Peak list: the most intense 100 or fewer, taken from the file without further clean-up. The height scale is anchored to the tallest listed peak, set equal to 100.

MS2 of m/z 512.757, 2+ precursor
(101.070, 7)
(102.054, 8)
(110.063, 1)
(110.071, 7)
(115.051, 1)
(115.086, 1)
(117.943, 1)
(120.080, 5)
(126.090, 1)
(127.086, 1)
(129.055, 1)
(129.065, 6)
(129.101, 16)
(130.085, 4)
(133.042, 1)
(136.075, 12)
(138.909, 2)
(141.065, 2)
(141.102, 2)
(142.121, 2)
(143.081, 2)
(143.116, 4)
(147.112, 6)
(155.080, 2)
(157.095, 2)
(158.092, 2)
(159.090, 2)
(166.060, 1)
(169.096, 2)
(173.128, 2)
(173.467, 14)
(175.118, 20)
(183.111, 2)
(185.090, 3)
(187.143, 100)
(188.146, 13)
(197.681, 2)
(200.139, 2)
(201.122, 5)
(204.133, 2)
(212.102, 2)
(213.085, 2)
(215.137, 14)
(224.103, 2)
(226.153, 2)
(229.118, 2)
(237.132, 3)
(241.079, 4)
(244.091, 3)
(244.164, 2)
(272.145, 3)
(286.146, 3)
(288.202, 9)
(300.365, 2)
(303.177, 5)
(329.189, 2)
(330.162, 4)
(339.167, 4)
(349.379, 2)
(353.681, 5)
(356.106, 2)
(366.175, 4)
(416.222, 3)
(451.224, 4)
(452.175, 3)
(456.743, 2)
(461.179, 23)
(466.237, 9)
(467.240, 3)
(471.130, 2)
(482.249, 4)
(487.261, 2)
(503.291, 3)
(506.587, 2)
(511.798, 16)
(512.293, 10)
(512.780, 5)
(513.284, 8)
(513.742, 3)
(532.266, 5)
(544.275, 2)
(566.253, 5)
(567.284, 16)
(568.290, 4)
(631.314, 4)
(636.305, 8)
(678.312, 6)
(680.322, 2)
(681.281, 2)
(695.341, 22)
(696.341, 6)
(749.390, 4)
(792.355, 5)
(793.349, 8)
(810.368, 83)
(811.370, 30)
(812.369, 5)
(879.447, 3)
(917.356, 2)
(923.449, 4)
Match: TLDQTYQR (0.99)
Modified residues: none
Calculated mass: 1023.4985 Da
Intensity explained: 57%
Backbone bonds with an ion: 7 of 7
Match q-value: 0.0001
Precursor neutral mass: 1023.499 Da
Order taken from the database: none
Fragment annotation: 101.07 = immonium Q; 136.08 = immonium Y; 158.09 = y1-NH3; 175.12 = y1; 187.14 = a2; 188.15 = a2 isotope; 201.12 = internal LD-CO; 215.14 = b2; 229.12 = internal LD; 244.09 = internal DQ; 286.15 = y2-NH3; 303.18 = y2; 330.16 = b3; 339.17 = y5-H2O^2+; 466.24 = y3; 467.24 = y3 isotope; 567.28 = y4; 568.29 = y4 isotope; 678.31 = y5-NH3; 695.34 = y5; 696.34 = y5 isotope; 792.36 = y6-H2O; 810.37 = y6; 811.37 = y6 isotope; 812.37 = y6 2nd isotope; 923.45 = y7

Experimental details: Species: Labeo rohita. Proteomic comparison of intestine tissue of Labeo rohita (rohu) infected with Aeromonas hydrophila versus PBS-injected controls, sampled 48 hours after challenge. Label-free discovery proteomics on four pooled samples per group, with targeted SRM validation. The sample: material: intestine tissue; treatment: vehicle (PBS injection); time: 48 hours post infection. Digested with trypsin. Peptides were fragmented with HCD and the spectra were recorded on Orbitrap Fusion.